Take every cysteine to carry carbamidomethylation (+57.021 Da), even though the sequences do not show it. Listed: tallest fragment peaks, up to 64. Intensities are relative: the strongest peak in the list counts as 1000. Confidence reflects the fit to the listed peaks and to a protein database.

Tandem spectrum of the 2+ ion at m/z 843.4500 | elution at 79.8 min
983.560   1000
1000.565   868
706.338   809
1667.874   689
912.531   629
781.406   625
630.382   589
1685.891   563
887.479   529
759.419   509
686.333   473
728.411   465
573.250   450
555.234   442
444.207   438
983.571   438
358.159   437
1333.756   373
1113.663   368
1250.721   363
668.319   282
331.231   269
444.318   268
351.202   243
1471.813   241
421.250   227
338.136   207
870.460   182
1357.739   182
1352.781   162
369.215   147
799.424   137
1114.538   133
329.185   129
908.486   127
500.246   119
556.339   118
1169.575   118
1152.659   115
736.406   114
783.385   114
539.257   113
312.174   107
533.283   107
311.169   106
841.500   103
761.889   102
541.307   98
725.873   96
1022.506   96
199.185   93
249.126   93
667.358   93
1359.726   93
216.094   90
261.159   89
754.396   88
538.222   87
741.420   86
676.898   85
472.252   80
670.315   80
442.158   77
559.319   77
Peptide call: NTIDELLQEGELLAK
Assignment confidence: almost certain, 99%
Also possible: -
Modifications: none; Elemental formula: C73H124N18O27; Cleavages seen: 9 of 14; Protein: histidine kinase (SAMN05444388_101500, A0A1M5GP24); Taxon: Flavobacterium johnsoniae; Residues the ladder does not order: N1-I3, G10-E11, L13-K15
Interpreted peaks:
mz,ion
311.169,b3-H2O
329.185,b3
331.231,y3
358.159,internal-IDE
444.207,b4
444.318,y4
555.234,b5-H2O
556.339,y5-NH3
573.250,b5
630.382,y6
668.319,b6-H2O
686.333,b6
741.420,y7-H2O
759.419,y7
781.406,b7-H2O
799.424,b7
870.460,y8-NH3
887.479,y8
1000.565,y9
1113.663,y10
1357.739,y12
1685.891,p

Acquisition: The sample under study is from Flavobacterium johnsoniae. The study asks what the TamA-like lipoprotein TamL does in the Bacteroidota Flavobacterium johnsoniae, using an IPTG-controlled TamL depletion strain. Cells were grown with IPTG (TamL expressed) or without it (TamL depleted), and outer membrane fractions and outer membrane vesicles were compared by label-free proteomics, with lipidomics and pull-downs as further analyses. Recorded for this sample: medium: CYE medium. Proteolysis: trypsin. Spectra from timsTOF Pro.